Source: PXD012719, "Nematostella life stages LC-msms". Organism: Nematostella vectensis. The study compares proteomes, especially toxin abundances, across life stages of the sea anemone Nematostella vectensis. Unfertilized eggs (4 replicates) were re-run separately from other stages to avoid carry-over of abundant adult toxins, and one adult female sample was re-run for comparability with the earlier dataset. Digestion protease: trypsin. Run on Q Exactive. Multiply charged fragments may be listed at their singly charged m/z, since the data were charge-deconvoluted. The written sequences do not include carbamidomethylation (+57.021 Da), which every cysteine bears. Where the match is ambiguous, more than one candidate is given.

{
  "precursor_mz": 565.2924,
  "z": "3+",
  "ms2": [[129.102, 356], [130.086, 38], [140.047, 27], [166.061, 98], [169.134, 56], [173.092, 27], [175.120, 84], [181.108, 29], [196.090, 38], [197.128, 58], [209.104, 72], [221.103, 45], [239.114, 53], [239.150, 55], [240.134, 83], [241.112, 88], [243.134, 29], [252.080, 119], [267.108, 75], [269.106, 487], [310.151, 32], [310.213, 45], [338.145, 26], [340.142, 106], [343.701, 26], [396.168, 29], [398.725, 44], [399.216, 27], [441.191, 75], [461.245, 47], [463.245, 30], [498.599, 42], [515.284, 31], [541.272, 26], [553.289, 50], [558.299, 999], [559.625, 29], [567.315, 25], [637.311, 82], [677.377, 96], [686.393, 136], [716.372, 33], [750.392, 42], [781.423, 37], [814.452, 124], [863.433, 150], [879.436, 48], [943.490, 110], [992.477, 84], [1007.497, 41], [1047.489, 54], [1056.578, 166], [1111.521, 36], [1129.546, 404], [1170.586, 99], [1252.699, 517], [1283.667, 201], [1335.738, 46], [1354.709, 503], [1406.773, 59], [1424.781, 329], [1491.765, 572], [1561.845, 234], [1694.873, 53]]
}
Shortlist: {"TTHALGRPGEAEEVAR": "90%"}
Calculated mass: 1692.8543 Da | Mass error: +0.6 ppm | Intensity explained: 19% | Bond coverage: 5 of 15 | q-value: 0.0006 | Source protein: Ketoreductase domain-containing protein (NEMVEDRAFT_v1g96329, A7RWS5) | Residues the ladder does not order: G6-A15
Identified fragments: 175.120 y1, 1170.586 y11, 1283.667 y12, 1354.709 y13, 1491.765 y14